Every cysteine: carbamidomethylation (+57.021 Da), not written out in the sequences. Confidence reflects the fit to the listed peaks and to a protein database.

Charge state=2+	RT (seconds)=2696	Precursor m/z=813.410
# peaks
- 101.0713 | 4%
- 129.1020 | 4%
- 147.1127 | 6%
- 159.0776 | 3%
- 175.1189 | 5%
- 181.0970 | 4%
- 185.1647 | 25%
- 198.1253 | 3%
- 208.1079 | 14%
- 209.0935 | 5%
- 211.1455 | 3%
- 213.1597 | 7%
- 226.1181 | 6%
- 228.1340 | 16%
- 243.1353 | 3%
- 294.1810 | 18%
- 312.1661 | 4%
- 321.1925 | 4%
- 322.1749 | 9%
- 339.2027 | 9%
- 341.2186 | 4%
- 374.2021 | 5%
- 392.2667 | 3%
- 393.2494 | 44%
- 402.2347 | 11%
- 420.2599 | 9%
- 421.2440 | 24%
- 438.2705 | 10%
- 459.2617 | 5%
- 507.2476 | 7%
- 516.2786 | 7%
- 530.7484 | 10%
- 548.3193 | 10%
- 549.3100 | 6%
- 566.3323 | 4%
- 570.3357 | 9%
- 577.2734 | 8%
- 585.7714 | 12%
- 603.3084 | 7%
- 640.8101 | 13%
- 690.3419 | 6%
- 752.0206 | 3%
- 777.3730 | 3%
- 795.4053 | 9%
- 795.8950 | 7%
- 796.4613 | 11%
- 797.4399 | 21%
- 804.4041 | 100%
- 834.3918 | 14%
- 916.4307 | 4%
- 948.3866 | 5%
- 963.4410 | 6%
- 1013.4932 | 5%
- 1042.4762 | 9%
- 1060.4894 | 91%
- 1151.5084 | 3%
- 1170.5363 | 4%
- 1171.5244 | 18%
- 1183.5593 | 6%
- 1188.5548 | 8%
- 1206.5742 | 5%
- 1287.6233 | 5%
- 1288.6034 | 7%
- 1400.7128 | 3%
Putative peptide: QPLVQPEGSSSGGPGTK (confidence 99%)
Modifications: none | Calculated mass: 1624.8057 Da | Share of listed intensity explained: 71% | Cleavages seen: 13 of 16 | Species: Homo sapiens | Precursor neutral mass: 1624.805 Da | Residues the ladder does not order: Q1-P2, P14-T16
Fragment ions:
| m/z | ion |
|---|---|
| 147.1127 | y1+ |
| 402.2347 | y4+ |
| 459.2617 | y5+ |
| 516.2786 | y6+ |
| 603.3084 | y7+ |
| 690.3419 | y8+ |
| 777.3730 | y9+ |
| 834.3918 | y10+ |
| 963.4410 | y11+ |
| 1060.4894 | y12+ |
| 530.7484 | y12++ |
| 1188.5548 | y13+ |
| 1287.6233 | y14+ |
| 1400.7128 | y15+ |
| 226.1181 | b2+ |
| 339.2027 | b3+ |
| 438.2705 | b4+ |
| 566.3323 | b5+ |
| 129.1020 | y1-H2O+ |
| 1042.4762 | y12-H2O+ |
| 1170.5363 | y13-H2O+ |
| 1171.5244 | y13-NH3+ |
| 585.7714 | y13-H2O++ |
| 208.1079 | b2-H2O+ |
| 209.0935 | b2-NH3+ |
| 321.1925 | b3-H2O+ |
| 322.1749 | b3-NH3+ |
| 420.2599 | b4-H2O+ |
| 421.2440 | b4-NH3+ |
| 548.3193 | b5-H2O+ |
| 549.3100 | b5-NH3+ |
| 1206.5742 | b13-H2O+ |
| 101.0713 | a1+ |
| 198.1253 | a2+ |
| 804.4041 | parent-H2O++ |
| 159.0776 | internal-GT |
| 185.1647 | internal-LV-CO |
| 211.1455 | internal-PL |
| 213.1597 | internal-LV |
| 228.1340 | internal-VQ |
| 341.2186 | internal-LVQ |

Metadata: Sample origin: Homo sapiens. Recorded for this sample: material: colorectal tissue, microdissected cells (FFPE); clinical group: adenoma. Protease for the digest: trypsin. The fragmentation method was HCD.